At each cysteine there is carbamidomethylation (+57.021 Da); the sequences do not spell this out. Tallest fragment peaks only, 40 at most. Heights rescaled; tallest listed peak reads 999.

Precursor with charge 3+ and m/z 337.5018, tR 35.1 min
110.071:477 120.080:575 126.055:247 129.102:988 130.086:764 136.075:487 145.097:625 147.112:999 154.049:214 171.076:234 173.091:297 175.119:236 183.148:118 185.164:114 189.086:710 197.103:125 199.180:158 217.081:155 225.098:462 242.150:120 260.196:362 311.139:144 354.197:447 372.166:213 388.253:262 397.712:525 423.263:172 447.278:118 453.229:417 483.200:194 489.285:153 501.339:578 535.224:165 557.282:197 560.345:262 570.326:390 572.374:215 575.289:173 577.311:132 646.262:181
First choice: SESHFYLK (99%)
Elemental formula: C47H67N11O14
Precursor mass error: -3.3 ppm
Bond coverage: 6 of 7
Precursor neutral mass: 1009.484 Da
Order taken from the database: S1-E2
Labelled peaks:
110.071 477 imm. H
120.080 575 imm. F
126.055 247 ?
129.102 988 y1-18
130.086 764 y1-17
136.075 487 imm. Y
145.097 625 ?
147.112 999 y1
154.049 214 ?
171.076 234 ?
173.091 297 ?
175.119 236 ?
183.148 118 ?
185.164 114 ?
189.086 710 a2
197.103 125 int SH-28
199.180 158 ?
217.081 155 b2
225.098 462 int SH
242.150 120 ?
260.196 362 y2
311.139 144 int FY
354.197 447 y5^2
372.166 213 int SHF
388.253 262 ?
397.712 525 y6^2
423.263 172 y3
447.278 118 ?
453.229 417 y7-18^2
483.200 194 ?
489.285 153 ?
501.339 578 ?
535.224 165 int SHFY
557.282 197 ?
560.345 262 ?
570.326 390 y4
572.374 215 ?
575.289 173 ?
577.311 132 ?
646.262 181 ?

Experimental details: The sample under study is from Cricetulus griseus. Sample conditions: strain: CHO-K1 (monoclonal antibody producing); material: cells; medium: SFM-II; treatment: temperature shift to 31 °C. Cleavage enzyme: trypsin. Precursors were fragmented using HCD; instrument: Orbitrap Eclipse.